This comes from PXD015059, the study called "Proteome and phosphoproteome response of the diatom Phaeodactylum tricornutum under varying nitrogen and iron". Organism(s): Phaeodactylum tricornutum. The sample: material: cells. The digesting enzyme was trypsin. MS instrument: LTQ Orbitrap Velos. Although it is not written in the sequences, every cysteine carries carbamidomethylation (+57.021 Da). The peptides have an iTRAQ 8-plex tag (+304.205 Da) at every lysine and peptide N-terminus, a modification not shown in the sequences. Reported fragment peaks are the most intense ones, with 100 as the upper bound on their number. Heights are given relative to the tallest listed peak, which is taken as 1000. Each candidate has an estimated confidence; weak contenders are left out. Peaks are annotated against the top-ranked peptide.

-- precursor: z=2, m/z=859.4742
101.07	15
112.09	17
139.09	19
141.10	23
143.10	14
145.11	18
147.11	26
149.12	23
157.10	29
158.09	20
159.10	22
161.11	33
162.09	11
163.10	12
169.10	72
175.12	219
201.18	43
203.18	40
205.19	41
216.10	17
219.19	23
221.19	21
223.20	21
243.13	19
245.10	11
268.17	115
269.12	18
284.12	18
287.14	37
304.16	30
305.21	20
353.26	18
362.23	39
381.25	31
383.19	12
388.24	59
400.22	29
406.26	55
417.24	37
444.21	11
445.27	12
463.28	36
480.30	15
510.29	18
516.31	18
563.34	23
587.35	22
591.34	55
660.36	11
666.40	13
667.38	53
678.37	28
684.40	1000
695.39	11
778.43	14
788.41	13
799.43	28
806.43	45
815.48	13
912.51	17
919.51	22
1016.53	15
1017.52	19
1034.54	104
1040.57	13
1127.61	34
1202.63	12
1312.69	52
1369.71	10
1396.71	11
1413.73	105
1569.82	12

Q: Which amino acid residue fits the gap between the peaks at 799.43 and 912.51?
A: The peaks are 113.08 apart, matching leucine or isoleucine (L/I) with residue mass 113.08.

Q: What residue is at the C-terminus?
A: Arginine [R].

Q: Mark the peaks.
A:
175.12: y1
304.16: y2
417.24: y3
516.31: y4
587.35: y5
684.40: y6
799.43: y7
400.22: y7²⁺
912.51: y8
1040.57: y9
1127.61: y10
1312.69: y12
406.26: b1
463.28: b2
591.34: b3
678.37: b4
806.43: b5
919.51: b6
1034.54: b7
1202.63: b9
158.09: y1-NH3
287.14: y2-NH3
666.40: y6-H2O
667.38: y6-NH3
445.27: b2-H2O
660.36: b4-H2O
788.41: b5-H2O
1016.53: b7-H2O
1017.52: b7-NH3
563.34: a3
778.43: a5
141.10: PA-CO internal
169.10: PA internal
216.10: QS internal
243.13: IE internal
268.17: PAV internal
284.12: DPA internal
381.25: PAVI internal
383.19: DPAV internal
444.21: SQLD internal
510.29: PAVIE internal
101.07: imm. Q
112.09: imm. R-NH3

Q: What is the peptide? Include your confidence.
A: TGQSQLDPAVIER (prob. 99%)